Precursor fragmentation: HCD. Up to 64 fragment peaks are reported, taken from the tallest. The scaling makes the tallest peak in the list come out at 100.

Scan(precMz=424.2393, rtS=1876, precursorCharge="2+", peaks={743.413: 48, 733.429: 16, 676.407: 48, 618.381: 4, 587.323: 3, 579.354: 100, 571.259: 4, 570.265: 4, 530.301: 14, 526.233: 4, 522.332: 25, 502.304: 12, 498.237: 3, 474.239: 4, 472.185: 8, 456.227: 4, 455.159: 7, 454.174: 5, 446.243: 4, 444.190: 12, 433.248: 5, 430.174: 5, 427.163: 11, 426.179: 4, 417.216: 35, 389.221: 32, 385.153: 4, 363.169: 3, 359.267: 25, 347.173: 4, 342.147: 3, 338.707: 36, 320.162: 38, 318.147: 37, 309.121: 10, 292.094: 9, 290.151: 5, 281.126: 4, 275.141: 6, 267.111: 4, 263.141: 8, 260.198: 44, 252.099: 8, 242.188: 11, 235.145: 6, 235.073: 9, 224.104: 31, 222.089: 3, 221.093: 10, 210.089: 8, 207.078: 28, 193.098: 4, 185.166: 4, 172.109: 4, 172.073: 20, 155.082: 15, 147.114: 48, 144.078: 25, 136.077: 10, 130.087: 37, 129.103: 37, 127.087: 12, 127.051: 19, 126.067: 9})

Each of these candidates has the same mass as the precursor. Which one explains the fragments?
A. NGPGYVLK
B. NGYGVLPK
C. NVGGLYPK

Select A (NGPGYVLK). The b and y ion matches total 9 for A, 5 for B and 2 for C.

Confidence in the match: 0.99
Explained peaks: 127.087 = int. GP-CO, 129.103 = y1-H2O, 130.087 = y1-NH3, 136.077 = imm. Y, 144.078 = a2, 147.114 = y1, 155.082 = int. GP, 172.073 = b2, 193.098 = int. GY-CO, 221.093 = int. GY, 235.145 = int. YV-CO, 242.188 = y2-H2O, 252.099 = b3-NH3, 260.198 = y2, 263.141 = int. YV, 309.121 = b4-NH3, 318.147 = int. PGY, 320.162 = int. GYV, 338.707 = y6++, 359.267 = y3, 417.216 = int. PGYV, 433.248 = int. GYVL, 472.185 = b5-NH3, 522.332 = y4, 530.301 = int. PGYVL, 570.265 = b6-H2O, 571.259 = b6-NH3, 579.354 = y5, 676.407 = y6, 733.429 = y7